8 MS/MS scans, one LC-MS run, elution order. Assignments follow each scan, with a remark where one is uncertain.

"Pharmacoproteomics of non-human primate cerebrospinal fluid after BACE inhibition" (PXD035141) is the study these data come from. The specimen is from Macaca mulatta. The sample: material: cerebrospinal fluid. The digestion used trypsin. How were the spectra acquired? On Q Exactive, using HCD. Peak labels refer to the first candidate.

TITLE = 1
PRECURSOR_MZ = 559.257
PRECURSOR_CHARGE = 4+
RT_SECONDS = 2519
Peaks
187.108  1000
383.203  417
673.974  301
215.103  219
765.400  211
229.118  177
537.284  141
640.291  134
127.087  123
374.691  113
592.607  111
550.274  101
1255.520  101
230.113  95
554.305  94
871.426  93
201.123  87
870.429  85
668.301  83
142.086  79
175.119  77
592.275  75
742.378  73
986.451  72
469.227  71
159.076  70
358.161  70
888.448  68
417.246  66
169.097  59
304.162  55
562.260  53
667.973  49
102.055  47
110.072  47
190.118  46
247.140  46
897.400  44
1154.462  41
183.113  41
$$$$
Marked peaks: imm. E at 102.055, imm. H at 110.072, int TG at 159.076, y1 at 175.119, int VT-H2O at 183.113, a2 at 187.108, int VT at 201.123, b2 at 215.103, y2 at 304.162, y6-NH3²⁺ at 374.691, y6²⁺ at 383.203, y3 at 417.246, y8²⁺ at 469.227, y4-NH3 at 537.284, y4 at 554.305, y10²⁺ at 562.260, y16³⁺ at 592.275, y16³⁺ M+1 at 592.607, y18³⁺ at 640.291, y19³⁺ at 673.974, y6 at 765.400
Candidates, best first:
  DVTGSPRPEGDGEGDPNHIER, confident
Molecular formula: C90H140N30O37
Calculated monoisotopic mass: 2232.9996 Da
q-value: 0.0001
Source protein: Inter-alpha-trypsin inhibitor heavy chain 5 (ITIH5, F7A9P0)
Position in protein: 555-575

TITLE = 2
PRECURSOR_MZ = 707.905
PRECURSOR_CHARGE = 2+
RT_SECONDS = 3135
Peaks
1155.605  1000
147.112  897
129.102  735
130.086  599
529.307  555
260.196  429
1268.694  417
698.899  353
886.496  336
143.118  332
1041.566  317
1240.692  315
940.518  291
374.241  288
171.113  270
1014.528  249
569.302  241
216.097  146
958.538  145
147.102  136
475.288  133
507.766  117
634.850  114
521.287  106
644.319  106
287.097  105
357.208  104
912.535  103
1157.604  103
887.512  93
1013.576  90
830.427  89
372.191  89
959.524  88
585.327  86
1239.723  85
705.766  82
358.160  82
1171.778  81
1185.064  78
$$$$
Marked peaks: y1-H2O at 129.102, y1-NH3 at 130.086, a2 at 143.118, y1 at 147.112, b2 at 171.113, int TN at 216.097, y2 at 260.196, y3-NH3 at 357.208, y3 at 374.241, y4 at 475.288, b11²⁺ at 521.287, b5 at 529.307, b12-H2O²⁺ at 569.302, b13²⁺ at 634.850, p-H2O²⁺ at 698.899, y9 at 886.496, b10 at 940.518, a11 at 1013.576, b11 at 1041.566, b12 at 1155.605, a13 at 1240.692, b13 at 1268.694
Candidates, best first:
  GLTTRPGSGLTNIK, fairly confident
Molecular formula: C60H107N19O20
Calculated monoisotopic mass: 1413.7940 Da
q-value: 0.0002

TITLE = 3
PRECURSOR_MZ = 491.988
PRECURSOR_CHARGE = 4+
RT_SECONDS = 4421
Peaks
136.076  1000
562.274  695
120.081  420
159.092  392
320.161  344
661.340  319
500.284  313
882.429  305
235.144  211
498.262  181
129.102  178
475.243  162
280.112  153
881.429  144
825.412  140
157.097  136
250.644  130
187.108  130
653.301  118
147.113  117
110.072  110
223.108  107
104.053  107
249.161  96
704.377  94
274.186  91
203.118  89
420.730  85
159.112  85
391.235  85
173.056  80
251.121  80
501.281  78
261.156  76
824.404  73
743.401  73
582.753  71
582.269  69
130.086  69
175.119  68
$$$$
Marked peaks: imm. M at 104.053, imm. H at 110.072, y1-H2O at 129.102, y1-NH3 at 130.086, y1 at 147.113, imm. W at 159.092, y9²⁺ at 498.262, b7 at 582.269, b8 at 653.301, y7-NH3 at 824.404, y8-NH3 at 881.429
Candidates, best first:
  AGHTSGAAMWPGTDVEIHK, tentative

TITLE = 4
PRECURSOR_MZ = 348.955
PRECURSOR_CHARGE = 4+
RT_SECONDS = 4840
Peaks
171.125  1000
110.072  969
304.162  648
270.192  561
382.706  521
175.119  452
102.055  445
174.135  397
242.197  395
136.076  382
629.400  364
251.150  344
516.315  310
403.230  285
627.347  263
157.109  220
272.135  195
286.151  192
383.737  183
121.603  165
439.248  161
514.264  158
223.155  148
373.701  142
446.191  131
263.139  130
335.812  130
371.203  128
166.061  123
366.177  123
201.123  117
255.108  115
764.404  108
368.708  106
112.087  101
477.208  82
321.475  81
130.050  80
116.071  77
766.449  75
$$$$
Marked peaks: imm. E at 102.055, imm. H at 110.072, imm. R-NH3 at 112.087, y1-H2O at 157.109, y1 at 175.119, int IH-CO at 223.155, a2 at 242.197, int IH at 251.150, b2 at 270.192, y2-H2O at 286.151, y2 at 304.162, int DIH at 366.177, b6-H2O²⁺ at 373.701, b6²⁺ at 382.706, y6²⁺ at 383.737, y3 at 403.230, b7²⁺ at 439.248, b4 at 514.264, y4 at 516.315, b5 at 627.347, y5 at 629.400, b6 at 764.404
Candidates, best first:
  RIEDIHLLVER, confident
Molecular formula: C61H105N19O18
Calculated monoisotopic mass: 1391.7885 Da
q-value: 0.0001
Source protein: Autotaxin (ENPP2, F6YGP1)
Position in protein: 586-596

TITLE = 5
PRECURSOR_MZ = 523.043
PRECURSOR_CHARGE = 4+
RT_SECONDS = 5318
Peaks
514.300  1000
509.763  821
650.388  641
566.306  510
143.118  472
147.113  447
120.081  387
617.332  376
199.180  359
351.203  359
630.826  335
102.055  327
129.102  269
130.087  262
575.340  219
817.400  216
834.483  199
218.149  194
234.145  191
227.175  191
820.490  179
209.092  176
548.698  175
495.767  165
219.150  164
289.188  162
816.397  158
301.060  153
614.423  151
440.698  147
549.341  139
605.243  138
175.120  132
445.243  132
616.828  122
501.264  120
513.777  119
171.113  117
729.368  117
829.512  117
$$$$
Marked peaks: imm. E at 102.055, y1-H2O at 129.102, y1-NH3 at 130.087, y1 at 147.113, b10²⁺ at 445.243, b11²⁺ at 509.763, b12²⁺ at 566.306, y5 at 614.423, b13²⁺ at 630.826, b15-H2O²⁺ at 729.368, y7 at 829.512
Candidates, best first:
  RPPGRPGGGGELENTLQLIK, fairly confident
Molecular formula: C90H153N29O28
Calculated monoisotopic mass: 2088.1440 Da
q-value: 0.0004

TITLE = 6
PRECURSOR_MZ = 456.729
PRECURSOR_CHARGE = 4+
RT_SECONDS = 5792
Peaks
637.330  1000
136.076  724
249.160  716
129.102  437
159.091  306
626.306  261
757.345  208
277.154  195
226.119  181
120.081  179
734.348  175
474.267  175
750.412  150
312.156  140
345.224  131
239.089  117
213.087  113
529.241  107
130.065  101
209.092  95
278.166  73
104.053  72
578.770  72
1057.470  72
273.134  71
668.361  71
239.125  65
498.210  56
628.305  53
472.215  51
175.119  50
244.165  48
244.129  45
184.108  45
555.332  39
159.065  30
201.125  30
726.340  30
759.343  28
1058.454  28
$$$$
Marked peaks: imm. M at 104.053, y1-H2O at 129.102, imm. Y at 136.076, imm. W at 159.091, a2 at 201.125, int PDV at 312.156, y6²⁺ at 472.215, y7²⁺ at 529.241, y8²⁺ at 578.770, y4 at 626.306, y9²⁺ at 628.305, b6 at 668.361, y11²⁺ at 734.348, b7-NH3 at 750.412, y5 at 757.345, y7 at 1057.470
Candidates, best first:
  LDKPDVVNWMC(cam)YRK, confident
Molecular formula: C81H126N22O22S2
Calculated monoisotopic mass: 1822.8858 Da
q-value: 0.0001

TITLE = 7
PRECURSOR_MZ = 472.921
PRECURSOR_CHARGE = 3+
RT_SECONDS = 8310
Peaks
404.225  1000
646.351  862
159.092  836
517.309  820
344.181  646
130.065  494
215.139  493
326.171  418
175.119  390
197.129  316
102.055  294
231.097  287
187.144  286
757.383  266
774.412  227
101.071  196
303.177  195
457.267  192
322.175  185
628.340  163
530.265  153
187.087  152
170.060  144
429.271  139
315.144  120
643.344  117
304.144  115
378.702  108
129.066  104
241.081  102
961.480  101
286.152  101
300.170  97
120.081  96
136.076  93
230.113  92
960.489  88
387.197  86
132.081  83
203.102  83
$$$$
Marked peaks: imm. Q at 101.071, imm. E at 102.055, imm. W at 159.092, y1 at 175.119, a2 at 187.144, b2-H2O at 197.129, int TE-CO at 203.102, b2 at 215.139, int TQ at 230.113, int TE at 231.097, y2-NH3 at 286.152, int IW at 300.170, y2 at 303.177, int WQ at 315.144, b3-H2O at 326.171, b3 at 344.181, y6-H2O²⁺ at 378.702, y3-NH3 at 387.197, y3 at 404.225, a4 at 429.271, b4 at 457.267, y4 at 517.309, int TEIW at 530.265, y5-H2O at 628.340, b5 at 643.344, y5 at 646.351, y6-NH3 at 757.383, y6 at 774.412, y7 at 960.489
Candidates, best first:
  ITEIWQELTQR, confident
Molecular formula: C63H101N17O20
Calculated monoisotopic mass: 1415.7409 Da
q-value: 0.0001
Source protein: Superoxide dismutase [Cu-Zn] (SOD3, H9FYU6)
Position in protein: 42-52

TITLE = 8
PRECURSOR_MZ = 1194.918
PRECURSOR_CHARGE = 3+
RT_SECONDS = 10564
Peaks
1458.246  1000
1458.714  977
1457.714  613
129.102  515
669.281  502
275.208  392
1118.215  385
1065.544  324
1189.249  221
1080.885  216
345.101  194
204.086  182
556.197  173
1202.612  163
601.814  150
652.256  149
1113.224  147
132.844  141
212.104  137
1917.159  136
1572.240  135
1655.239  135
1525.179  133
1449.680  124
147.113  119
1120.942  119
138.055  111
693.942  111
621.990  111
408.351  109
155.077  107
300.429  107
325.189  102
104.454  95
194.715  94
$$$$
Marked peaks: y1-H2O at 129.102, y1 at 147.113, y2 at 275.208, b3 at 345.101, b5 at 556.197, y10²⁺ at 601.814, b6-NH3 at 652.256, b6 at 669.281, y9 at 1065.544, p-NH3³⁺ at 1189.249, y10 at 1202.612, b13 at 1457.714, b13 M+1 at 1458.714
Candidates, best first:
  DDNPNLPPLVRPEVDVMC(cam)TAFHDNEATFLKK, fairly confident
Molecular formula: C157H244N42O50S2
Calculated monoisotopic mass: 3581.7283 Da
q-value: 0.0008